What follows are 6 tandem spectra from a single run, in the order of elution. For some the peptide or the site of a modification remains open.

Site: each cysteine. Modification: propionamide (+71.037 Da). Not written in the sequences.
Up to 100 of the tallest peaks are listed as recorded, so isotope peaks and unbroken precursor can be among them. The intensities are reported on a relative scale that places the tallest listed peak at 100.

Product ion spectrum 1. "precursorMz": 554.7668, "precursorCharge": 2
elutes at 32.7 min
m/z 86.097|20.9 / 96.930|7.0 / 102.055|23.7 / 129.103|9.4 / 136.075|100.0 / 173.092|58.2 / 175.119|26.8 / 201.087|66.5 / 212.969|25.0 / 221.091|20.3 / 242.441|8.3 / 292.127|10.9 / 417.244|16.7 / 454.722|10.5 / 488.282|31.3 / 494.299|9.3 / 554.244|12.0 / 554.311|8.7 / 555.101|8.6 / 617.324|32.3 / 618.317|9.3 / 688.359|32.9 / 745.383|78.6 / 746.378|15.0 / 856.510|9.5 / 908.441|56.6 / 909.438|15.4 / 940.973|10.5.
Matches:
- AEYGAEALER - 0.99
Modifications: none
Calculated mass: 1107.5197 Da
Identified fragments: [(86.097, "immonium L/I"), (102.055, "immonium E"), (136.075, "immonium Y"), (173.092, "a2"), (175.119, "y1"), (201.087, "b2"), (221.091, "YG internal"), (292.127, "YGA internal"), (417.244, "y3"), (454.722, "y8^2+"), (488.282, "y4"), (617.324, "y5"), (688.359, "y6"), (745.383, "y7"), (908.441, "y8"), (909.438, "y8 isotope")]

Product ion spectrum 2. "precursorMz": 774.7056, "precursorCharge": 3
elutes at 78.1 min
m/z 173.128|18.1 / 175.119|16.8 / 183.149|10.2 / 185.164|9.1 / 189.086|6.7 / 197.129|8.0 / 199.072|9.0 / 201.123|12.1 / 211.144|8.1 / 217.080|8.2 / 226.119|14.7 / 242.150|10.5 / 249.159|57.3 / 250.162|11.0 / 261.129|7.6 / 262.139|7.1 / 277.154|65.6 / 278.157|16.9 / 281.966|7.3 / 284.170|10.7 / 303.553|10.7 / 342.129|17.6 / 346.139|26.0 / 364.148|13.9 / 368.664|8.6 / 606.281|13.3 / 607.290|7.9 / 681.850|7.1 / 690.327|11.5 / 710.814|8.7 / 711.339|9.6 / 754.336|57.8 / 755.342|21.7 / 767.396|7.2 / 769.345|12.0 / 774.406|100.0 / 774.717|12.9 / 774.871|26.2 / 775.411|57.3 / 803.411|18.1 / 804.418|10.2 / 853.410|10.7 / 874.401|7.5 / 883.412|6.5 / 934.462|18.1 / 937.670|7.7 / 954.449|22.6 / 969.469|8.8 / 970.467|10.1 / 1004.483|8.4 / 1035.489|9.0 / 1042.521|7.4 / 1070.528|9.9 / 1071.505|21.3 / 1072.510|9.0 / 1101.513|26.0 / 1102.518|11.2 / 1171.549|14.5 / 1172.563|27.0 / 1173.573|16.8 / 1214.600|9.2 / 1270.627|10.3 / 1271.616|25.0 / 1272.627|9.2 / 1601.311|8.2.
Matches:
- DTFLQNPQYIFTVPEDEHK picked at isotope +1 - 0.60
- DTFLQN(+0.98)PQYIFTVPEDEHK - 0.15
- DTFLQ(+0.98)NPQYIFTVPEDEHK - 0.10
- something unlisted - 0.15
Identified fragments, assuming the first: [(189.086, "a2"), (199.072, "b2-H2O"), (217.080, "b2"), (284.170, "y2"), (342.129, "PED internal"), (346.139, "b3-H2O"), (364.148, "b3"), (368.664, "y6-H2O^2+"), (754.336, "y6"), (755.342, "y6 isotope"), (853.410, "y7"), (954.449, "y8"), (970.467, "y16-H2O^2+"), (1101.513, "y9"), (1102.518, "y9 isotope"), (1214.600, "y10")]

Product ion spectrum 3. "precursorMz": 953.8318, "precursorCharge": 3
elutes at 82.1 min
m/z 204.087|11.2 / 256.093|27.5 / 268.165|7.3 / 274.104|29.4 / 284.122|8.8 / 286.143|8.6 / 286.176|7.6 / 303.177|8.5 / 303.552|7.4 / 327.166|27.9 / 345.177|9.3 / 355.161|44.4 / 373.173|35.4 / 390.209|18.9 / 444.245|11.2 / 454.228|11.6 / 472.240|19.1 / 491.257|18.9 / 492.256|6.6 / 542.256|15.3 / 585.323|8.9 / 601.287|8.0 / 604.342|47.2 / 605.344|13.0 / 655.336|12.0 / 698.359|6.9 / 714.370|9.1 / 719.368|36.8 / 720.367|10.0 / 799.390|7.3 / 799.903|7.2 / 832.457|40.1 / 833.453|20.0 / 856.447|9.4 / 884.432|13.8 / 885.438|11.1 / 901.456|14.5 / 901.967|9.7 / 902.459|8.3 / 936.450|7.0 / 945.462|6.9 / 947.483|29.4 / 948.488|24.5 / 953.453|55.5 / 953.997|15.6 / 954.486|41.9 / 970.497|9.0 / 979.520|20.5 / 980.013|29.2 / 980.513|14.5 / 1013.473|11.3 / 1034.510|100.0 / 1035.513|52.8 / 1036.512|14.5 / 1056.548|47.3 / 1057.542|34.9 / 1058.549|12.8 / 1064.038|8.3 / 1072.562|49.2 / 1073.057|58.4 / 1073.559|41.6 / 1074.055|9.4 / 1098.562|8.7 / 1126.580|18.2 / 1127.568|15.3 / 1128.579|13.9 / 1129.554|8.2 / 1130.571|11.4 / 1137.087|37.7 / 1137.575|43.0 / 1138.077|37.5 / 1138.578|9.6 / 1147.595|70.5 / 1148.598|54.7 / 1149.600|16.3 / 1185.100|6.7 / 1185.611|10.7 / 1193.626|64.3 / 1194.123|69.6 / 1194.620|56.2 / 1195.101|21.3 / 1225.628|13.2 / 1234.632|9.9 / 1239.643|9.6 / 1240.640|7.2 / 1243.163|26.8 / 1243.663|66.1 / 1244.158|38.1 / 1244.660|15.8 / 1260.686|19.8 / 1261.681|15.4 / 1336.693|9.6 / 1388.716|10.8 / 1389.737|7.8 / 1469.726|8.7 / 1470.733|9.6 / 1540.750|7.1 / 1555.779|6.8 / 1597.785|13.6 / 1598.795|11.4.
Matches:
- ADSVVLEWRPGSTAQILSDLDLTSQR picked at isotope +2 - 0.99
Modifications: none
Calculated mass: 2856.4618 Da
Identified fragments: [(256.093, "b3-H2O"), (268.165, "SVV-H2O internal"), (274.104, "b3"), (286.176, "SVV internal"), (303.177, "y2"), (345.177, "a4"), (355.161, "b4-H2O"), (373.173, "b4"), (390.209, "y3"), (444.245, "a5"), (454.228, "b5-H2O"), (472.240, "b5"), (491.257, "y4"), (492.256, "y4 isotope"), (542.256, "PGSTAQ internal"), (585.323, "b6"), (604.342, "y5"), (605.344, "y5 isotope"), (714.370, "b7"), (719.368, "y6"), (720.367, "y6 isotope"), (799.390, "b15^2+"), (832.457, "y7"), (833.453, "y7 isotope"), (901.456, "y17^2+"), (947.483, "y8"), (948.488, "y8 isotope"), (970.497, "y18-H2O^2+"), (979.520, "y18^2+"), (980.013, "y18^2+ isotope"), (980.513, "y18^2+ 2nd isotope"), (1034.510, "y9"), (1035.513, "y9 isotope"), (1036.512, "y9 2nd isotope"), (1056.548, "b9"), (1057.542, "b9 isotope"), (1058.549, "b9 2nd isotope"), (1064.038, "y19-NH3^2+"), (1072.562, "y19^2+"), (1073.057, "y19^2+ isotope"), (1073.559, "y19^2+ 2nd isotope"), (1074.055, "y19^2+ 3rd isotope"), (1127.568, "b21^2+"), (1130.571, "y10-NH3"), (1137.087, "y20^2+"), (1147.595, "y10"), (1148.598, "y10 isotope"), (1149.600, "y10 2nd isotope"), (1185.100, "y21-NH3^2+"), (1185.611, "y21-NH3^2+ isotope"), (1193.626, "y21^2+"), (1194.123, "y21^2+ isotope"), (1194.620, "y21^2+ 2nd isotope"), (1225.628, "b23-H2O^2+"), (1234.632, "b23^2+"), (1243.163, "y22^2+"), (1243.663, "y11-NH3"), (1244.660, "y11-NH3 isotope"), (1260.686, "y11"), (1261.681, "y11 isotope"), (1388.716, "y12"), (1469.726, "b14"), (1470.733, "b14 isotope"), (1597.785, "b15"), (1598.795, "b15 isotope")]

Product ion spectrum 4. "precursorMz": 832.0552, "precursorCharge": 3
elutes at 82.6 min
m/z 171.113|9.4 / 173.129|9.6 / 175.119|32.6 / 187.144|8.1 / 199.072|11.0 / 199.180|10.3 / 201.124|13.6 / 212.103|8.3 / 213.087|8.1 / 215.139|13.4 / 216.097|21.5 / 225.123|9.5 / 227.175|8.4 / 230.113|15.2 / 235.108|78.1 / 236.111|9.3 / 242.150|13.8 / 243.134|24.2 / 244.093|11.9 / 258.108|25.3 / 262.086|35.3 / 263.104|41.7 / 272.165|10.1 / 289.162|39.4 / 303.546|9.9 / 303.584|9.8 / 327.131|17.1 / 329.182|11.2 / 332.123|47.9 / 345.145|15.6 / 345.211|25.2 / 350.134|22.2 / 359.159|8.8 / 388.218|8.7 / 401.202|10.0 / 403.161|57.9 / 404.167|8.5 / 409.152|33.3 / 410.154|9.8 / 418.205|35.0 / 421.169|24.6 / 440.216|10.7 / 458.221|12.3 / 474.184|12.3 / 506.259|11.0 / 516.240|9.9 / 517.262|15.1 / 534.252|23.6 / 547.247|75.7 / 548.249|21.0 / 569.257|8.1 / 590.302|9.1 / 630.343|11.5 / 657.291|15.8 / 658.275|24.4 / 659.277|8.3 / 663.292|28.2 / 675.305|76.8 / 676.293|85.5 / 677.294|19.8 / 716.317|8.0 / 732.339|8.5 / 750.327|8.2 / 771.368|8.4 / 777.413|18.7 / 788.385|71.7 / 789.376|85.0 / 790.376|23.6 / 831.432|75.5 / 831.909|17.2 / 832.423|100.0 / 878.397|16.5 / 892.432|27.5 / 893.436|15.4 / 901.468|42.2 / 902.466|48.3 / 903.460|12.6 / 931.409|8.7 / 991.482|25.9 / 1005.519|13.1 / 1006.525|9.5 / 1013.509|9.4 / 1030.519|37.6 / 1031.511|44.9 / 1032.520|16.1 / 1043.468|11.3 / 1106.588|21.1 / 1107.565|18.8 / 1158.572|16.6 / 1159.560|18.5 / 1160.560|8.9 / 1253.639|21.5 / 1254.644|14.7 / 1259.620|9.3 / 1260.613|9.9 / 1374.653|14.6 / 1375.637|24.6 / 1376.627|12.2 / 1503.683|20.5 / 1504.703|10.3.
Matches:
- DFSALESQLQDTQ(+0.98)ELLQEENR - 0.50
- DFSALESQLQ(+0.98)DTQELLQEENR - 0.30
- DFSALESQLQDTQELLQ(+0.98)EENR - 0.05
- DFSALESQLQDTQELLQEENR picked at isotope +1 - 0.05
Identified fragments, assuming the first: [(175.119, "y1"), (199.180, "LL-CO internal"), (215.139, "LE-CO internal"), (216.097, "SQ internal"), (225.123, "LE-H2O internal"), (227.175, "LL internal"), (230.113, "QE-CO internal"), (235.108, "a2"), (236.111, "a2 isotope"), (242.150, "QL internal"), (243.134, "LE internal"), (244.093, "QD internal"), (258.108, "QE internal"), (263.104, "b2"), (289.162, "y2"), (329.182, "SQL internal"), (332.123, "b3-H2O"), (350.134, "b3"), (401.202, "SALE internal"), (403.161, "b4-H2O"), (404.167, "b4-H2O isotope"), (418.205, "y3"), (421.169, "b4"), (458.221, "LESQ internal"), (474.184, "QDTQ(+0.98) internal"), (506.259, "a5"), (516.240, "b5-H2O"), (534.252, "b5"), (547.247, "y4"), (548.249, "y4 isotope"), (657.291, "y5-H2O"), (658.275, "y5-NH3"), (659.277, "y5-NH3 isotope"), (663.292, "b6"), (675.305, "y5"), (750.327, "b7"), (771.368, "y6-NH3"), (788.385, "y6"), (878.397, "b8"), (901.468, "y7"), (902.466, "y7 isotope"), (991.482, "b9"), (1013.509, "y8-NH3"), (1030.519, "y8"), (1159.560, "y9"), (1160.560, "y9 isotope"), (1260.613, "y10"), (1375.637, "y11"), (1503.683, "y12")]

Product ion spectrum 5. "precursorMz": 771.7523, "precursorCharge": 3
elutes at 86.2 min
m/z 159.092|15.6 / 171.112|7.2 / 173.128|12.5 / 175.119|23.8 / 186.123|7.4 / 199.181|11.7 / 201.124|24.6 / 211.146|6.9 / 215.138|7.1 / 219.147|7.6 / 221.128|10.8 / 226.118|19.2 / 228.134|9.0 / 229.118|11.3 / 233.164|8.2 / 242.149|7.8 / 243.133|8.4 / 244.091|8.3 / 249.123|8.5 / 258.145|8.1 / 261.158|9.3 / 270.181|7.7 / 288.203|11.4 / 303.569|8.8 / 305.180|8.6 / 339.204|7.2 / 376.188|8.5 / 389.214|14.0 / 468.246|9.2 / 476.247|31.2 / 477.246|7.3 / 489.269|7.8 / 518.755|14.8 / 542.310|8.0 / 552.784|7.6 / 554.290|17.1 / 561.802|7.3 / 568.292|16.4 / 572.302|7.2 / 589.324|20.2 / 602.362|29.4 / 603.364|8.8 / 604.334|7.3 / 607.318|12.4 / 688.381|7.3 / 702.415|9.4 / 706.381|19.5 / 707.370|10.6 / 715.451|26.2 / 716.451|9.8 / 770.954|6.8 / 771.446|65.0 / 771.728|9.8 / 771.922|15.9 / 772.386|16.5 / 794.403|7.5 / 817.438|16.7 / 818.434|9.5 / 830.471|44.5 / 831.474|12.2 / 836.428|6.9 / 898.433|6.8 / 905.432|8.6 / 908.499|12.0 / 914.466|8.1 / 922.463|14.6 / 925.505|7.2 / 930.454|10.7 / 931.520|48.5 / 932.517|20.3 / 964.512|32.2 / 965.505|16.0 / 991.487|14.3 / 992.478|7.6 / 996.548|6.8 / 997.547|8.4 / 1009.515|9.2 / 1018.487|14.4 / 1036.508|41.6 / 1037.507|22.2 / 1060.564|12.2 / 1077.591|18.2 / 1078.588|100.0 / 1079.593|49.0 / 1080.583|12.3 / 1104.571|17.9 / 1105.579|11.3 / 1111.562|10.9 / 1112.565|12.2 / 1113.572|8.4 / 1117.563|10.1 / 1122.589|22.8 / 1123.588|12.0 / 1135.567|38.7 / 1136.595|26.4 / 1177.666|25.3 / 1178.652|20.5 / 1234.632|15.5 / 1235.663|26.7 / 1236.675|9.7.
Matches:
- ENILHVSENVVFTDINSILR picked at isotope +1 - 0.99
Modifications: none
Calculated mass: 2311.2172 Da
Identified fragments: [(173.128, "SI-CO internal"), (175.119, "y1"), (201.124, "SI internal"), (221.128, "FT-CO internal"), (228.134, "NI internal"), (229.118, "DI internal"), (244.091, "b2"), (249.123, "FT internal"), (288.203, "y2"), (518.755, "b9^2+"), (568.292, "b10^2+"), (589.324, "y10^2+"), (602.362, "y5"), (603.364, "y5 isotope"), (607.318, "b5"), (688.381, "b6-H2O"), (706.381, "b6"), (715.451, "y6"), (716.451, "y6 isotope"), (830.471, "y7"), (831.474, "y7 isotope"), (905.432, "b8-NH3"), (922.463, "b8"), (931.520, "y8"), (932.517, "y8 isotope"), (1018.487, "b9-H2O"), (1036.508, "b9"), (1037.507, "b9 isotope"), (1060.564, "y9-H2O"), (1078.588, "y9"), (1079.593, "y9 isotope"), (1117.563, "b10-H2O"), (1135.567, "b10"), (1177.666, "y10"), (1234.632, "b11")]

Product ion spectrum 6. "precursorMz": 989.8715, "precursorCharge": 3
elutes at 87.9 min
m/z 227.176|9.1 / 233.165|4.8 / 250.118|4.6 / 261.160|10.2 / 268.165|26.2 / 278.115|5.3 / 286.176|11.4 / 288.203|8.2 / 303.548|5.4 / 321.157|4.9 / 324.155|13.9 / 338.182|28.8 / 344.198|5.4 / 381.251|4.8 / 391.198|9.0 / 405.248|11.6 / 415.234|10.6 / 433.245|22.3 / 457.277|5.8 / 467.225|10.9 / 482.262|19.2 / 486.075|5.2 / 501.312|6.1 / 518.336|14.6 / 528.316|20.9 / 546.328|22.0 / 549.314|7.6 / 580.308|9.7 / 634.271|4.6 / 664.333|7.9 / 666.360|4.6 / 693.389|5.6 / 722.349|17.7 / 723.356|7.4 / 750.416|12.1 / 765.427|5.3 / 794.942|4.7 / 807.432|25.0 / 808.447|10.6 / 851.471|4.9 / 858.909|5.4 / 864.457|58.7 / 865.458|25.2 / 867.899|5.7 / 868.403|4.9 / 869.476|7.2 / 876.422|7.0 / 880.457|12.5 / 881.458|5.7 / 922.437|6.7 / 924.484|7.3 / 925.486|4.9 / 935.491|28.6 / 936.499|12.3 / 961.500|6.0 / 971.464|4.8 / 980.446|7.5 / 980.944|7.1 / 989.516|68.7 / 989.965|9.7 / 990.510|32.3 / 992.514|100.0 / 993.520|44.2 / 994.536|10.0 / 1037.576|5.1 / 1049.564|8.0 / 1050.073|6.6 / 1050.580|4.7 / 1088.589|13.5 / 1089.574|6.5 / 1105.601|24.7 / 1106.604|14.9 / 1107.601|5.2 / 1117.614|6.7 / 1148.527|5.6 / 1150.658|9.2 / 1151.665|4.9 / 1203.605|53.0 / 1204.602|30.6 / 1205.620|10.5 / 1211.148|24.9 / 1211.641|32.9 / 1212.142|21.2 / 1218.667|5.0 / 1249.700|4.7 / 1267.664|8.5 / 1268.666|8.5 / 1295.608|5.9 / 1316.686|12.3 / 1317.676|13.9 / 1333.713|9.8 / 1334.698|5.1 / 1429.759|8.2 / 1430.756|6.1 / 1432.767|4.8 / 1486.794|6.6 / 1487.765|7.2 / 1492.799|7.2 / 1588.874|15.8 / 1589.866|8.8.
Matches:
- ATLFLPPEPGPFPGIVDILGAGGGLLEYR picked at isotope +1 - 0.99
Modifications: none
Calculated mass: 2965.5953 Da
Identified fragments: [(227.176, "IL internal"), (233.165, "LF-CO internal"), (261.160, "LF internal"), (268.165, "b3-H2O"), (286.176, "b3"), (321.157, "y2-NH3"), (324.155, "PPE internal"), (338.182, "y2"), (405.248, "a4"), (415.234, "b4-H2O"), (433.245, "b4"), (467.225, "y3"), (482.262, "PGIVD internal"), (518.336, "a5"), (528.316, "b5-H2O"), (546.328, "b5"), (580.308, "y4"), (693.389, "y5"), (750.416, "y6"), (807.432, "y7"), (851.471, "b8-H2O"), (864.457, "y8"), (865.458, "y8 isotope"), (869.476, "b8"), (935.491, "y9"), (936.499, "y9 isotope"), (992.514, "y10"), (993.520, "y10 isotope"), (1049.564, "y21^2+"), (1050.073, "y21^2+ isotope"), (1050.580, "y21^2+ 2nd isotope"), (1088.589, "y11-NH3"), (1105.601, "y11"), (1106.604, "y11 isotope"), (1107.601, "y11 2nd isotope"), (1211.148, "y24^2+"), (1211.641, "y24^2+ isotope"), (1212.142, "y24^2+ 2nd isotope"), (1218.667, "y12"), (1267.664, "b12"), (1268.666, "b12 isotope"), (1316.686, "y13-NH3"), (1333.713, "y13"), (1432.767, "y14")]

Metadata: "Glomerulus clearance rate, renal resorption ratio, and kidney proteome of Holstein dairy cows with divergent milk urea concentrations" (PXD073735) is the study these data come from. Sample source (organism): Bos taurus. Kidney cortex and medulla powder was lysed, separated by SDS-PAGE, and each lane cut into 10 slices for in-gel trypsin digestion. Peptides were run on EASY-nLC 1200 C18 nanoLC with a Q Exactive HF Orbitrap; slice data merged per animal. Sample conditions: strain: German Holstein; material: kidney cortex and medulla; medium: total mixed ration, 15% crude protein. Protease for the digest: trypsin. The instrument was Q Exactive HF.